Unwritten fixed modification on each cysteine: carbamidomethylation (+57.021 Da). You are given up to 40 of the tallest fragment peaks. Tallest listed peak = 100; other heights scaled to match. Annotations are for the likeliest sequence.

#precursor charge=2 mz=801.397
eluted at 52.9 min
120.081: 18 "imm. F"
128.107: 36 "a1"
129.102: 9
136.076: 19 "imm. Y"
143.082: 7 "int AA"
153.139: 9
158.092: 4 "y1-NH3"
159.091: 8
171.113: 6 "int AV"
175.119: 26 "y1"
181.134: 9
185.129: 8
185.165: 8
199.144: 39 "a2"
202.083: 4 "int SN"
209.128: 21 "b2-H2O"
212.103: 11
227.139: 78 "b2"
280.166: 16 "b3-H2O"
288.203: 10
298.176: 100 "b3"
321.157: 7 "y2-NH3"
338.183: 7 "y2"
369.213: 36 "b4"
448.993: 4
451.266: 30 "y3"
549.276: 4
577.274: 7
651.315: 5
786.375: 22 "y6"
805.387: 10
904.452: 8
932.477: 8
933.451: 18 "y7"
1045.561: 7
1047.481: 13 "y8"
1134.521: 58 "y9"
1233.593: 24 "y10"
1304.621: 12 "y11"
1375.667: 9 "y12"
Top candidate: (+42.01)-LAAAVSNFGYDLYR
Confidence: high
Calculated monoisotopic mass: 1600.7886 Da | Explained intensity: 83% | Backbone bonds with an ion: 10 of 13 | Source protein: Pigment epithelium-derived factor (SERPINF1, P36955) | Measured neutral mass: 1600.779 Da

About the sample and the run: Derived from Homo sapiens. Recorded for this sample: health: Merkel cell carcinoma; material: extracellular vesicles (exosomes) from cell culture; strain: MKL2. The digesting enzyme was trypsin. Note that fragmentation was by HCD.